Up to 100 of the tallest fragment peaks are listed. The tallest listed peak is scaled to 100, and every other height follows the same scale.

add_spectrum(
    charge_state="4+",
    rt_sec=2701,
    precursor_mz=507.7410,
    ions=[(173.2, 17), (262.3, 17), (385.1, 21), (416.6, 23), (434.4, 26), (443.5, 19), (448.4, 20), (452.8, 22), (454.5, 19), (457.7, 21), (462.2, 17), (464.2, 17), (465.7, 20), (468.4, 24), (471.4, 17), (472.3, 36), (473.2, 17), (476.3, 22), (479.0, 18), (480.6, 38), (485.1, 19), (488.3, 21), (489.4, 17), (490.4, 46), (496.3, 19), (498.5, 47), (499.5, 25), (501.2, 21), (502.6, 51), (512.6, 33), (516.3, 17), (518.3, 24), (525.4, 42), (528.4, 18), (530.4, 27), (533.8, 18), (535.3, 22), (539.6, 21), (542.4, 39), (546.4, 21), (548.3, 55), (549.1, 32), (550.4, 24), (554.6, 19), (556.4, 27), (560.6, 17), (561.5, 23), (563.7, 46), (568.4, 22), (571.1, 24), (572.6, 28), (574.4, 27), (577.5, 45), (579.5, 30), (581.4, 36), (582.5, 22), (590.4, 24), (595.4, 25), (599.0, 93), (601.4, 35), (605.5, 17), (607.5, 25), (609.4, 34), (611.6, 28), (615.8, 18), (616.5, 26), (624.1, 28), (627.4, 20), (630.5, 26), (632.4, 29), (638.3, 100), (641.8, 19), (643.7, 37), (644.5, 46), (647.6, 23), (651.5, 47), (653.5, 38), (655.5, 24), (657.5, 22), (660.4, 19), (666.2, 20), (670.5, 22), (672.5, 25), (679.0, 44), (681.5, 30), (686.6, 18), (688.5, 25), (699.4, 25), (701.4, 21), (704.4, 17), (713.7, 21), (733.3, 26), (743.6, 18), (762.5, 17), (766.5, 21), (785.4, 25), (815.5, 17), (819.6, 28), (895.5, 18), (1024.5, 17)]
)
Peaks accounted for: b_9^2 = 502.6; y_8^2 = 512.6; y_4 = 525.4; y_9^2 = 548.3; y_10^2 = 599.0; y_16^3 = 643.7; y_5 = 653.5; b_6 = 672.5; y_11^2 = 679.0; b_12^2 = 688.5; y_12^2 or b_13-H2O^2 = 743.6; y_6 = 766.5; y_7 = 895.5; y_8 = 1024.5
Assignment: VKEGEEC[Carbamidomethyl]TAEEIKAFC[Carbamidomethyl]K, probability 0.99
Mods: carbamidomethylation on C7 and carbamidomethylation on C16
Monoisotopic mass: 2026.9340 Da
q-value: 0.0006
Protein match: Medium-chain acyl-CoA ligase ACSF2, mitochondrial (ACSF2, A0ABM5FMT7)
Protein positions: 597-613
Measured neutral mass: 2026.935 Da
Order not fixed by the main ion series: K2-E6, A14-K17

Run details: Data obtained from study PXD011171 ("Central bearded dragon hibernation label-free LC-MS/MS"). organism=Pogona vitticeps. Digestion protease: trypsin. The instrument was Orbitrap Fusion Lumos. Fragment masses are of low resolution, good to about 0.5 m/z.